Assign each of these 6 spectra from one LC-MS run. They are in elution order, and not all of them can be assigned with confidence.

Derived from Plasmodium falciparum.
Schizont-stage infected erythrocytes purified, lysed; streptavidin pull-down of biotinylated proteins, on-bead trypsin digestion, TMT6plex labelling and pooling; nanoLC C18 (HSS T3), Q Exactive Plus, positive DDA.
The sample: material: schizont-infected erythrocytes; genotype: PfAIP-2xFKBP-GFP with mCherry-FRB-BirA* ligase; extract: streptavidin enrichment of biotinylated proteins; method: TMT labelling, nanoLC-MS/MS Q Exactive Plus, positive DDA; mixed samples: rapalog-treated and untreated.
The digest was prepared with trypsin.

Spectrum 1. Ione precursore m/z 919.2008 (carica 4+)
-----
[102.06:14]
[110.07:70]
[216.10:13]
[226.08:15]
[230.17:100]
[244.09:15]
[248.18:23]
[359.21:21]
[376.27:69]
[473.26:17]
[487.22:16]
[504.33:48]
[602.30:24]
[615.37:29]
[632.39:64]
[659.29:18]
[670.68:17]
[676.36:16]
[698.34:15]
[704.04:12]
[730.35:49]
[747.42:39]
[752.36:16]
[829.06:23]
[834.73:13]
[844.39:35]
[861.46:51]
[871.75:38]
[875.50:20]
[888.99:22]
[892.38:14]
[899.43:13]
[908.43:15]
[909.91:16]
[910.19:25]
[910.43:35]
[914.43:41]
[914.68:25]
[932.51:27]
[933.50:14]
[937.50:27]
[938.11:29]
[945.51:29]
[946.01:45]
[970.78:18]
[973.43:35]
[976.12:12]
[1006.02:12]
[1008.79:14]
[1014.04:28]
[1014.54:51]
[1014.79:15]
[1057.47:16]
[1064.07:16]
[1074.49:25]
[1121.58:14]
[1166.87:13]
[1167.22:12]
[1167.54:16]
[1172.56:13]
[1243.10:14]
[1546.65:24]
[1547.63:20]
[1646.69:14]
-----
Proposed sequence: [+229.1629]-ENEQNETNEN[+0.9840]DVHNK[+229.1629]TEQQANDQQK[+229.1629] via the M+1 peak (prob. 0.70); or [+229.1629]-ENEQNETNENDVHNK[+229.1629]TEQ[+0.9840]QANDQQK[+229.1629] via the M+1 peak (prob. 0.10)
Observed mass: 3672.774 Da (M+1 peak)
Identified fragments (best match): y1 at 376.27, y2 at 504.33, y3 at 632.39, y4 at 747.42, y5 at 861.46, y6 at 932.51, y12²⁺ at 945.51, y13²⁺ at 1014.04, y13³⁺ at 676.36, b1 at 359.21, b2 at 473.26, b3 at 602.30, b4 at 730.35, b5 at 844.39, b6 at 973.43, b7 at 1074.49, b11 at 1547.63, b12 at 1646.69, b13²⁺ at 892.38, b15³⁺ at 752.36, b17²⁺ at 1243.10, b17³⁺ at 829.06, b18³⁺ at 871.75, b19³⁺ at 914.43, b20³⁺ at 938.11, b21³⁺ at 976.12, y3-NH3 at 615.37, b7-NH3 at 1057.47, precursor-NH3⁴⁺ at 914.68, internal-TN at 216.10, internal-NE-H2O at 226.08, internal-NE at 244.09, E immonium at 102.06, H immonium at 110.07, whole tag at 230.17, y13²⁺ isotope at 1014.54

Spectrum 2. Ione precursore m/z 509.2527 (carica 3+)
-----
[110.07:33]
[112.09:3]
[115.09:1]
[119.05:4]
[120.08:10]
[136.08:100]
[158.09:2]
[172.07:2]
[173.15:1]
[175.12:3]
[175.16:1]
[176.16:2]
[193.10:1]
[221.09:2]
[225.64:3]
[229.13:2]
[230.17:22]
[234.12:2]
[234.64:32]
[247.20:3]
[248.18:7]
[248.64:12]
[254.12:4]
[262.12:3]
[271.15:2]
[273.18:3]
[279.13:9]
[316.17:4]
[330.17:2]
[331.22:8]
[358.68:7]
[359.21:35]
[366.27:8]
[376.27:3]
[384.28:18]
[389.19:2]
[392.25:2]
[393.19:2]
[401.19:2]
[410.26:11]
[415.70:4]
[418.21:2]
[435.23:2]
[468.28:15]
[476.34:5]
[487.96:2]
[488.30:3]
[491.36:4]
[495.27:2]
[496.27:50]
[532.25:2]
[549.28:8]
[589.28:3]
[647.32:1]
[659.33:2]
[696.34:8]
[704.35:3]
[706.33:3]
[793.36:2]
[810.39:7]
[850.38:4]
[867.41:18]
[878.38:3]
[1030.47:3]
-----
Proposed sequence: [+229.1629]-EHYGNFNRPY (prob. 0.99)
Theoretical neutral mass: 1524.7313 Da
Matched intensity: 72%
Taxon: Plasmodium falciparum
Observed mass: 1524.736 Da
Identified fragments: y2 at 279.13, y3 at 435.23, y4 at 549.28, y5 at 696.34, y6 at 810.39, y7 at 867.41, y8 at 1030.47, b1 at 359.21, b2 at 496.27, b2²⁺ at 248.64, b3 at 659.33, b3²⁺ at 330.17, b4²⁺ at 358.68, b5²⁺ at 415.70, y3-NH3 at 418.21, y4-NH3 at 532.25, y6-NH3 at 793.36, y7-NH3 at 850.38, a1 at 331.22, a2 at 468.28, internal-GN at 172.07, internal-YG-CO at 193.10, internal-YG at 221.09, internal-NF-CO at 234.12, internal-NF at 262.12, internal-NR at 271.15, H immonium at 110.07, R-NH3 immonium at 112.09, F immonium at 120.08, Y immonium at 136.08, whole tag at 230.17

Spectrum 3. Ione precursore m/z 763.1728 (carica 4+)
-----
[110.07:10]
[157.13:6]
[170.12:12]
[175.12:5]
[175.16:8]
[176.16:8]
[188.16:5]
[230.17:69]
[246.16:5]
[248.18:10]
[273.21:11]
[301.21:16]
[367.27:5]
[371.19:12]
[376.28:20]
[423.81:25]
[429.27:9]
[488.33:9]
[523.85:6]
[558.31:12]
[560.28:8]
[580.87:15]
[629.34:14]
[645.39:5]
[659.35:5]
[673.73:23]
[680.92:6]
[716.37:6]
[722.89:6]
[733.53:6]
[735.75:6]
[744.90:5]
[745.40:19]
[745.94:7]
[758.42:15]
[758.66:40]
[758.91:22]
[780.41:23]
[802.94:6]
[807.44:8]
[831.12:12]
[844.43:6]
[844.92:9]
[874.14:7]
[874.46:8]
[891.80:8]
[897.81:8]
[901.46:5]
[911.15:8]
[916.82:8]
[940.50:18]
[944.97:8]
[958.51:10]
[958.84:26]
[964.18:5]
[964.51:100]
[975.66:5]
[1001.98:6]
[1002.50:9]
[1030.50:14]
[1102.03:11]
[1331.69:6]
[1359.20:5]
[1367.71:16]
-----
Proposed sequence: [+229.1629]-AQEASQGEGK[+229.1629]DEAENAELK[+229.1629]K[+229.1629] via the M+1 peak (prob. 0.99)
Theoretical neutral mass: 3047.6546 Da
Matched intensity: 60%
Taxon: Plasmodium falciparum
Observed mass: 3048.662 Da (M+1 peak)
Identified fragments: y1 at 376.28, y2 at 733.53, y2²⁺ at 367.27, y3²⁺ at 423.81, y4 at 975.66, y4²⁺ at 488.33, y5²⁺ at 523.85, y6²⁺ at 580.87, y7²⁺ at 645.39, y8²⁺ at 680.92, y10²⁺ at 802.94, y12³⁺ at 673.73, y14³⁺ at 735.75, y16³⁺ at 807.44, y17³⁺ at 831.12, y18³⁺ at 874.14, y19³⁺ at 916.82, b1 at 301.21, b2 at 429.27, b3 at 558.31, b4 at 629.34, b5 at 716.37, b6 at 844.43, b7 at 901.46, b8 at 1030.50, b10²⁺ at 722.89, b11²⁺ at 780.41, b12²⁺ at 844.92, b14²⁺ at 944.97, b15²⁺ at 1001.98, b17²⁺ at 1102.03, b19³⁺ at 891.80, a1 at 273.21, a8 at 1002.50, precursor-H2O⁴⁺ at 758.42, precursor-NH3⁴⁺ at 758.66, whole tag at 230.17, precursor-NH3⁴⁺ isotope at 758.91

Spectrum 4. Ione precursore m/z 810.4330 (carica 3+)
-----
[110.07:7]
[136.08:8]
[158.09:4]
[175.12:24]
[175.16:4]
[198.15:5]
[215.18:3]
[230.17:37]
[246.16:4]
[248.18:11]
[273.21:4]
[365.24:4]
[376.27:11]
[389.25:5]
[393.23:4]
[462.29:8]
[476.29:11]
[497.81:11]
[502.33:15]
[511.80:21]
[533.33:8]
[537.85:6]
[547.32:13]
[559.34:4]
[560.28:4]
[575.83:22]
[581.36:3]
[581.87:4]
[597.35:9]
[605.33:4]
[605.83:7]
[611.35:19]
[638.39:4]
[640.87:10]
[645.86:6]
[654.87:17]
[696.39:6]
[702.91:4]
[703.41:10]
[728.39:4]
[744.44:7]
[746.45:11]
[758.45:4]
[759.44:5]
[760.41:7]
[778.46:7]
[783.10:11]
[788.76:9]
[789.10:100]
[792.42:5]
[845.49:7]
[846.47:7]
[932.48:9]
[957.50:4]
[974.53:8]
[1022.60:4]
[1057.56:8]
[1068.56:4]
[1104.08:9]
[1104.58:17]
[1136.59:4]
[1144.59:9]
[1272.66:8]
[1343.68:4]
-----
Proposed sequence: [+229.1629]-YK[+229.1629]NSAAGASM[+15.9949]QSAAN[+0.9840]ITLR (prob. 0.95)
Theoretical neutral mass: 2428.2786 Da
Matched intensity: 60%
Taxon: Plasmodium falciparum
Observed mass: 2428.277 Da
Identified fragments: y1 at 175.12, y3 at 389.25, y4 at 502.33, y7 at 759.44, y8 at 846.47, y9 at 974.53, b1 at 393.23, b4²⁺ at 476.29, b5 at 1022.60, b5²⁺ at 511.80, b6²⁺ at 547.32, b7²⁺ at 575.83, b8²⁺ at 611.35, b9²⁺ at 654.87, b10²⁺ at 728.39, b11²⁺ at 792.42, y1-NH3 at 158.09, y9-NH3 at 957.50, y10-CH4SO at 1057.56, y11-CH4SO at 1144.59, y13-CH4SO at 1272.66, y14-CH4SO at 1343.68, b9-H2O²⁺ at 645.86, a1 at 365.24, precursor-CH4SO³⁺ at 789.10, internal-K[+229.1629]NS at 559.34, Y immonium at 136.08, whole tag at 230.17

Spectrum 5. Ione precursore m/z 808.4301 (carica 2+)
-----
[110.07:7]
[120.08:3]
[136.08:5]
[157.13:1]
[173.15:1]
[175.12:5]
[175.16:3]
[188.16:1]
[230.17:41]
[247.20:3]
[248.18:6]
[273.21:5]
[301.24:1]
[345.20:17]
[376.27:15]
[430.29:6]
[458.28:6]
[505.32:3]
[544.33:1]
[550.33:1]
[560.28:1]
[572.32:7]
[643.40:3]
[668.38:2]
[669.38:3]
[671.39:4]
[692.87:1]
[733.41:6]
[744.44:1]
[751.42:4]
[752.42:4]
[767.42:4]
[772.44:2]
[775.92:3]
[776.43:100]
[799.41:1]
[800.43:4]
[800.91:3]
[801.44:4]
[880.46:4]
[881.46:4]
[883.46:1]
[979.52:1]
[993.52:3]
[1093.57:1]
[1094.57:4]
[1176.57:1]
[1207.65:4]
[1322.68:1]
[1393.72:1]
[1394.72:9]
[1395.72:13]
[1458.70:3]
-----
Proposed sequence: [+229.1629]-DINVEM[+15.9949]YEK[+229.1629] via the M+1 peak (prob. 0.99)
Theoretical neutral mass: 1613.8377 Da
Matched intensity: 73%
Taxon: Plasmodium falciparum
Observed mass: 1614.846 Da (M+1 peak)
Identified fragments: y1 at 376.27, y2 at 505.32, y3 at 668.38, b1 at 345.20, b2 at 458.28, b3 at 572.32, b4 at 671.39, b5 at 800.43, y4-CH4SO at 751.42, y5-CH4SO at 880.46, y6-CH4SO at 979.52, y7-CH4SO at 1093.57, a2 at 430.29, a3 at 544.33, a4 at 643.40, a5 at 772.44, precursor-CH4SO²⁺ at 775.92, precursor-NH3²⁺ at 799.41, Y immonium at 136.08, whole tag at 230.17, y3 isotope at 669.38, y4-CH4SO isotope at 752.42, precursor-CH4SO²⁺ isotope at 776.43, b5 isotope at 801.44, y5-CH4SO isotope at 881.46, y7-CH4SO isotope at 1094.57

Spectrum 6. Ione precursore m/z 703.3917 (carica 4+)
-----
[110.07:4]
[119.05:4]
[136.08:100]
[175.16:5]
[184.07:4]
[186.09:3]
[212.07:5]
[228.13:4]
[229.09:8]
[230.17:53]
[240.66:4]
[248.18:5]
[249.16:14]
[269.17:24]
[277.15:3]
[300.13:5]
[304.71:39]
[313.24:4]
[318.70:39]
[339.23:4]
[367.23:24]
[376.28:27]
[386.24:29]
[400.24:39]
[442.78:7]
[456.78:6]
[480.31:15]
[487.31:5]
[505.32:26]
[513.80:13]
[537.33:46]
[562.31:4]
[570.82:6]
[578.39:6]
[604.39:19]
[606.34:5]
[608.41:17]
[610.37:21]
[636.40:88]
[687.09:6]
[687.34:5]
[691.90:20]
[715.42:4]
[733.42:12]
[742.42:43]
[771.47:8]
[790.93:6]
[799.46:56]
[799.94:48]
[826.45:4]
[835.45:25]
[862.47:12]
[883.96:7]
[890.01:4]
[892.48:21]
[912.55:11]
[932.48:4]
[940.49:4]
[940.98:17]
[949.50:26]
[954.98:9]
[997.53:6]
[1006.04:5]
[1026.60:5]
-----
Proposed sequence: [+229.1629]-HLGVYINNADTYK[+229.1629]EEVEK[+229.1629] via the M+1 peak (prob. 0.99)
Theoretical neutral mass: 2808.5266 Da
Matched intensity: 88%
Taxon: Plasmodium falciparum
Observed mass: 2809.538 Da (M+1 peak)
Identified fragments: y1 at 376.28, y2 at 505.32, y3 at 604.39, y4 at 733.42, y5 at 862.47, y6²⁺ at 610.37, y7²⁺ at 691.90, y8²⁺ at 742.42, y9²⁺ at 799.94, y10²⁺ at 835.45, y11²⁺ at 892.48, y12²⁺ at 949.50, y13²⁺ at 1006.04, b1 at 367.23, b2 at 480.31, b2²⁺ at 240.66, b3 at 537.33, b3²⁺ at 269.17, b4 at 636.40, b4²⁺ at 318.70, b5 at 799.46, b5²⁺ at 400.24, b6 at 912.55, b6²⁺ at 456.78, b7 at 1026.60, b7²⁺ at 513.80, b8²⁺ at 570.82, b9²⁺ at 606.34, y2-H2O at 487.31, y4-H2O at 715.42, y9-H2O²⁺ at 790.93, y10-H2O²⁺ at 826.45, y11-NH3²⁺ at 883.96, y12-H2O²⁺ at 940.49, y12-NH3²⁺ at 940.98, y13-NH3²⁺ at 997.53, b8-NH3²⁺ at 562.31, a1 at 339.23, a4 at 608.41, a5 at 771.47, internal-NA at 186.09, internal-IN at 228.13, internal-NN at 229.09, internal-YI-CO at 249.16, internal-YI at 277.15, internal-NNA at 300.13, H immonium at 110.07, Y immonium at 136.08, whole tag at 230.17